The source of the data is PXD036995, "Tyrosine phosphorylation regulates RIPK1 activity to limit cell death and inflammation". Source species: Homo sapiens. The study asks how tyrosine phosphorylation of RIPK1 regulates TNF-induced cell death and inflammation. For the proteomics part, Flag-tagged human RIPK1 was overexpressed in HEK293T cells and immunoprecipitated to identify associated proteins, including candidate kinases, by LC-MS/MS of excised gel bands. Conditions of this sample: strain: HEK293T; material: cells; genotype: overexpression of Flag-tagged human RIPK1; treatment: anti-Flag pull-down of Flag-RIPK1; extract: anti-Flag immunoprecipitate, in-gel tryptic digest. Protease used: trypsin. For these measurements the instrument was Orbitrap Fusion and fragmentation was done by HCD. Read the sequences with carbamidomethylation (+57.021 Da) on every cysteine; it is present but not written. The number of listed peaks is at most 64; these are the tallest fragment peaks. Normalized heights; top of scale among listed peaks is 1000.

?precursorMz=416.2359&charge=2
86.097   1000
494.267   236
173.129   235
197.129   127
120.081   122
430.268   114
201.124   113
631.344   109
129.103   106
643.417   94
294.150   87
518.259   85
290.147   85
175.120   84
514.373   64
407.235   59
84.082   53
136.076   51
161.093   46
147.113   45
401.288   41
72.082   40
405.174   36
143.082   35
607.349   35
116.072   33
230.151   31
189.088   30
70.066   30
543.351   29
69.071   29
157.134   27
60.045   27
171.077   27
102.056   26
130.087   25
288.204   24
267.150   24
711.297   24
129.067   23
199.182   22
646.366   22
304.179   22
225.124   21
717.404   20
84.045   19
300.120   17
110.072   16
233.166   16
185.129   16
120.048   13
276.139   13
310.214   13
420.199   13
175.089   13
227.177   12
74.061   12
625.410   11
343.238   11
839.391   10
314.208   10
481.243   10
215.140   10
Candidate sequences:
1) SLILDDR: confident, 98%
PTMs: none | Chemical formula: C35H62N10O13 | Matched intensity: 47% | Cleavages seen: 5 of 6 | From protein: E3 ubiquitin-protein ligase TRIM9 (TRIM9, Q9C026) | Protein positions: 134-140 | Observed mass: 830.457 Da | Order not fixed by the main ion series: S1-L2
Marked peaks:
  60.045 a(1)
  86.097 imm(L/I)
  173.129 a(2)
  175.120 y(1)
  199.182 int(LI-CO)
  201.124 b(2)
  227.177 int(LI)
  290.147 y(2)
  314.208 b(3)
  405.174 y(3)
  518.259 y(4)
  631.344 y(5)